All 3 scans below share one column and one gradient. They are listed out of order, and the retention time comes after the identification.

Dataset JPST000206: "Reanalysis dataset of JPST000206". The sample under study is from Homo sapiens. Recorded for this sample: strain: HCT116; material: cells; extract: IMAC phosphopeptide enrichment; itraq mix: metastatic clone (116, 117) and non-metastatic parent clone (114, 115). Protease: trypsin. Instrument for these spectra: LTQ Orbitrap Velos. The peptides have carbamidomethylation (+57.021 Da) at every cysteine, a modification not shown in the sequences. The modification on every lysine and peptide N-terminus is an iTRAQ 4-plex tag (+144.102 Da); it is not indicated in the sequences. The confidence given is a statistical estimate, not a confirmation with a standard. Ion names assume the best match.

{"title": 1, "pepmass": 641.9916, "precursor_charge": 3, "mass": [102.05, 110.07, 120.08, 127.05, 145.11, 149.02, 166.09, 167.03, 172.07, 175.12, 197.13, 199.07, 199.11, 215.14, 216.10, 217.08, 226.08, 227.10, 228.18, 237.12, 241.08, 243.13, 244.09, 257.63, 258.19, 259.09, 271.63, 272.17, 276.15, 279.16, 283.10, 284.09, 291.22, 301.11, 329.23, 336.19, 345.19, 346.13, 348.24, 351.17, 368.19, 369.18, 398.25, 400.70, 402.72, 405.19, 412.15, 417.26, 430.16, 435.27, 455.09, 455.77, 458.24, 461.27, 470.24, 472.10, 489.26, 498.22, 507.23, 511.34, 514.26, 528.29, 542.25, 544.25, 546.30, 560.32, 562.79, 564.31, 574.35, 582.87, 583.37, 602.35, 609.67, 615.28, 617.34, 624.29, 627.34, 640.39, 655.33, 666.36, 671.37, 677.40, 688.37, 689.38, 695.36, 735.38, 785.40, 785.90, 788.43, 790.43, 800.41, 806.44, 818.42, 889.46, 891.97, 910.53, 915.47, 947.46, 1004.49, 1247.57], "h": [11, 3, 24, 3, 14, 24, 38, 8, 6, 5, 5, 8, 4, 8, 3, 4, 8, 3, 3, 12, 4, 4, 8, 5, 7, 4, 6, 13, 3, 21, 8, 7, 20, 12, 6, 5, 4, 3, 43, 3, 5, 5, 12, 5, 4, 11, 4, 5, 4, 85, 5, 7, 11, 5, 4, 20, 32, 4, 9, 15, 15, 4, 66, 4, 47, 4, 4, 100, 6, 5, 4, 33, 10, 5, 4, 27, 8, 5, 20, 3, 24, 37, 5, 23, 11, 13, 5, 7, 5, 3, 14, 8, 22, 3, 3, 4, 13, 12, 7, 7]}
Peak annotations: {"291.22": "y1", "348.24": "y2", "435.27": "y3", "564.31": "y4", "677.40": "y5", "806.44": "y6", "258.19": "b1", "329.23": "b2", "489.26": "b3", "602.35": "b4", "689.38": "b5", "818.42": "b6", "947.46": "b7", "1004.49": "b8", "1247.57": "b10", "417.26": "y3-H2O", "546.30": "y4-H2O", "788.43": "y6-H2O", "671.37": "b5-H2O", "800.41": "b6-H2O", "461.27": "a3", "574.35": "a4", "790.43": "a6", "172.07": "int(GN)", "199.07": "int(SE-H2O)", "215.14": "int(EI-CO)", "216.10": "int(NE-CO)", "217.08": "int(SE)", "226.08": "int(NE-H2O)", "241.08": "int(EE-H2O)", "243.13": "int(EI)", "244.09": "int(NE)", "259.09": "int(EE)", "283.10": "int(EGN-H2O)", "301.11": "int(EGN)", "346.13": "int(SEE)", "430.16": "int(EEGN)", "102.05": "imm(E)", "145.11": "whole tag"}
Proposed peptide: LACLSEEGNEIESGK [secure, 99%]
RT: 75.8 min

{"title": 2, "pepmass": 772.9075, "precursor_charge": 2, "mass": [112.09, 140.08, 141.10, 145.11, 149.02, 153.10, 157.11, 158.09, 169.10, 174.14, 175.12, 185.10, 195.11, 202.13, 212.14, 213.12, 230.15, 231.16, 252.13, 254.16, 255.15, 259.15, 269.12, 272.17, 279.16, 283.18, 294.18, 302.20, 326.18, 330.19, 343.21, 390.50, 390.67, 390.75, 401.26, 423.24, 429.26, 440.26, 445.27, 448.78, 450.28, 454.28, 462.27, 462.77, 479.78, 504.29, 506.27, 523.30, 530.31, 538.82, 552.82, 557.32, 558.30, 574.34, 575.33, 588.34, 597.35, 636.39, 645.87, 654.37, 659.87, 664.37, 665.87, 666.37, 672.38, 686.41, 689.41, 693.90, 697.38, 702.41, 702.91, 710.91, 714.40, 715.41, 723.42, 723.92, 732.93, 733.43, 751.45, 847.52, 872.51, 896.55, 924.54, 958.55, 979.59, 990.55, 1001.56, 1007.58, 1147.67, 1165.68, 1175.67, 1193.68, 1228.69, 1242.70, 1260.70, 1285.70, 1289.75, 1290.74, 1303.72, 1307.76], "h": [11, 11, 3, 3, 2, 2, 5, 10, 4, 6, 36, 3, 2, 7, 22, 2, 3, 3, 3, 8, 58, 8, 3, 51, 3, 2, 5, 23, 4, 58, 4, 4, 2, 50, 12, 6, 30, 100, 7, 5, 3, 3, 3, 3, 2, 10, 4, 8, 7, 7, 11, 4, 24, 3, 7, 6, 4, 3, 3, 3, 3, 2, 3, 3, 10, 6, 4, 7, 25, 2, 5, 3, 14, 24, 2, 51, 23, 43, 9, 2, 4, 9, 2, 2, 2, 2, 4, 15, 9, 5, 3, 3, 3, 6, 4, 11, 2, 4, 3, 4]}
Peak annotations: {"175.12": "y1", "272.17": "y2", "343.21": "y3", "440.26": "y4", "202.13": "b1", "259.15": "b2", "330.19": "b3", "429.26": "b4", "558.30": "b5", "714.40": "b6", "924.54": "b8", "462.77": "b8++", "157.11": "y1-H2O", "158.09": "y1-NH3", "254.16": "y2-H2O", "255.15": "y2-NH3", "326.18": "y3-NH3", "423.24": "y4-NH3", "523.30": "y5-H3PO4", "636.39": "y6-H3PO4", "733.43": "y7-H3PO4", "445.27": "y8-H3PO4++", "697.38": "b6-NH3", "1007.58": "b9-H3PO4", "504.29": "b9-H3PO4++", "552.82": "b10-H3PO4++", "1175.67": "b11-H3PO4", "588.34": "b11-H3PO4++", "174.14": "a1", "231.16": "a2", "302.20": "a3", "401.26": "a4", "530.31": "a5", "686.41": "a6", "896.55": "a8", "723.92": "prec-H3PO4++", "141.10": "int(PA-CO)", "169.10": "int(PA)", "112.09": "imm(R-NH3)", "145.11": "whole tag"}
Proposed peptide: GGAVERPLT[Phospho]PAPR [secure, 99%]
RT: 26.5 min

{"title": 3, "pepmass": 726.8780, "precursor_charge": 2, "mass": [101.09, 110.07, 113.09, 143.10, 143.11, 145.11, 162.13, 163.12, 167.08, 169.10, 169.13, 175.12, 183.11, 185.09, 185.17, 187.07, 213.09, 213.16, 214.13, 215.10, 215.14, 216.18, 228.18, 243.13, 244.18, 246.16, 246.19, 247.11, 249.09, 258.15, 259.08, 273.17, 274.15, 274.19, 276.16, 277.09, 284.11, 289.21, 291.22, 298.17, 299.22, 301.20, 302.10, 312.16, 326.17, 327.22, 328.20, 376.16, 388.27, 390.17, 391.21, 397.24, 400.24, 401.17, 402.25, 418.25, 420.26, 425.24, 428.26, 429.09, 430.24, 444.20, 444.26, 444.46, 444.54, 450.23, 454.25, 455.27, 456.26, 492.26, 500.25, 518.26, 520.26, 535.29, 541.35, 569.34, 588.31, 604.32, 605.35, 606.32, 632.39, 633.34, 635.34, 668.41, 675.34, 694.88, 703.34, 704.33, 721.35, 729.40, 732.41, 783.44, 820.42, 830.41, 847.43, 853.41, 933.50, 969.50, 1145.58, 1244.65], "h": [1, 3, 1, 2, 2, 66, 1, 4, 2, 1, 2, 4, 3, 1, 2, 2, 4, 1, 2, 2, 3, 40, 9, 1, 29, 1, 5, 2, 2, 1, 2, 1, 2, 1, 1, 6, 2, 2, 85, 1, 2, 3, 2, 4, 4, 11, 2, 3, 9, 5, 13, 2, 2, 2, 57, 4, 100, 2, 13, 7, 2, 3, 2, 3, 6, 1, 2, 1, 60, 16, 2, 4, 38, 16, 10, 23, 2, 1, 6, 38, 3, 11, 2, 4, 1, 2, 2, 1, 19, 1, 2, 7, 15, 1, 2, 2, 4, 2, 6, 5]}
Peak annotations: {"291.22": "y1", "420.26": "y2", "535.29": "y3", "606.32": "y4", "721.35": "y5", "820.42": "y6", "933.50": "y7", "244.18": "b1", "391.21": "b2", "520.26": "b3", "633.34": "b4", "732.41": "b5", "847.43": "b6", "274.19": "y1-NH3", "402.25": "y2-H2O", "518.26": "y3-NH3", "588.31": "y4-H2O", "703.34": "y5-H2O", "1145.58": "y9-CH4SO", "327.22": "b2-CH4SO", "456.26": "b3-CH4SO", "569.34": "b4-CH4SO", "668.41": "b5-CH4SO", "783.44": "b6-CH4SO", "969.50": "b8-CH4SO", "216.18": "a1", "492.26": "a3", "605.35": "a4", "694.88": "prec-CH4SO++", "185.17": "int(IV-CO)", "187.07": "int(DA)", "213.16": "int(IV)", "215.10": "int(VD)", "215.14": "int(EI-CO)", "243.13": "int(EI)", "249.09": "int(M[Oxidation]E-CO)", "259.08": "int(M[Oxidation]E-H2O)", "277.09": "int(M[Oxidation]E)", "302.10": "int(DAD)", "390.17": "int(M[Oxidation]EI)", "401.17": "int(VDAD)", "145.11": "whole tag", "704.33": "y5-H2O 13C"}
Proposed peptide: VM[Oxidation]EIVDADEK [secure, 99%]
RT: 50.3 min